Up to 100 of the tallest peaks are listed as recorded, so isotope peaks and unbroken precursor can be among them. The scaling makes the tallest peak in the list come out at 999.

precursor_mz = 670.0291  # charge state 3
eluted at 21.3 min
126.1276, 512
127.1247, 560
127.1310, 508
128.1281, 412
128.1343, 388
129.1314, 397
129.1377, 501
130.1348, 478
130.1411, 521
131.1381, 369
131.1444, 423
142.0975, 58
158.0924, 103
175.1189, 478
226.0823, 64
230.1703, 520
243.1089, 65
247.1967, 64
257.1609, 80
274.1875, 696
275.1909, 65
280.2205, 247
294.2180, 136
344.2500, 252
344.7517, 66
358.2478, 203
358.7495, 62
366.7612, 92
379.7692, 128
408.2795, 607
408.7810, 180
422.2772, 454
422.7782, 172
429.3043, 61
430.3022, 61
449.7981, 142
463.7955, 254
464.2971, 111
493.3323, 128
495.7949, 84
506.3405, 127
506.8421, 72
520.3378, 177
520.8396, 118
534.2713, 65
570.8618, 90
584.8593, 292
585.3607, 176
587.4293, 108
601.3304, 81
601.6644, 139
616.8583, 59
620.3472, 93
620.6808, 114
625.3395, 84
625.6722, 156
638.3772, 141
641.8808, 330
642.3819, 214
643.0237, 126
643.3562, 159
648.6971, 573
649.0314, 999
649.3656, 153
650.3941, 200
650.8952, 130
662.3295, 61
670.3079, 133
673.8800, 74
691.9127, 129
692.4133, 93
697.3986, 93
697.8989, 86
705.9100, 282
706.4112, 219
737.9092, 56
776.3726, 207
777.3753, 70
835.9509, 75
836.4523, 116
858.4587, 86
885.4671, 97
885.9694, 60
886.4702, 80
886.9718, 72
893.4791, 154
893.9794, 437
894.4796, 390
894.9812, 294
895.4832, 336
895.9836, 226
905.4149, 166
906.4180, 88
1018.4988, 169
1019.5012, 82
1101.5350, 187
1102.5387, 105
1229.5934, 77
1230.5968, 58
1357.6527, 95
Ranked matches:
  (tmt)-K(tmt)QQM(ox)LENQMEVR | confident
Formula: C78[13C]8H148N22[15N]2O26S2; Precursor error: +0.4 ppm; Taxon: Rattus norvegicus; Precursor neutral mass: 2007.065 Da
Annotation: 126.1276 = reporter, 127.1247 = reporter, 127.1310 = reporter, 128.1281 = reporter, 128.1343 = reporter, 129.1314 = reporter, 129.1377 = reporter, 130.1348 = reporter, 130.1411 = reporter, 131.1381 = reporter, 131.1444 = reporter, 158.0924 = y1-NH3, 175.1189 = y1, 230.1703 = tag ion, 257.1609 = y2-NH3, 274.1875 = y2, 275.1909 = y2 isotope, 294.2180 = b1++, 358.2478 = b2++, 358.7495 = b2++ isotope, 422.2772 = b3++, 422.7782 = b3++ isotope, 495.7949 = b4++, 534.2713 = y4, 587.4293 = b1, 616.8583 = b6++, 648.6971 = precursor-CH4SO+++, 649.0314 = precursor-CH4SO+++ isotope, 649.3656 = precursor-CH4SO+++ 2nd isotope, 662.3295 = y5, 673.8800 = b7++, 737.9092 = b8++, 776.3726 = y6, 777.3753 = y6 isotope, 905.4149 = y7, 906.4180 = y7 isotope, 1018.4988 = y8, 1019.5012 = y8 isotope, 1101.5350 = y9-CH4SO, 1102.5387 = y9-CH4SO isotope, 1229.5934 = y10-CH4SO, 1230.5968 = y10-CH4SO isotope, 1357.6527 = y11-CH4SO

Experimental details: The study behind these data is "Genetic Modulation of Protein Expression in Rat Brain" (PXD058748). Organism(s): Rattus norvegicus. Sample details: material: whole brain. The protease used was trypsin. The spectra come from Orbitrap Fusion, and fragmentation was by HCD.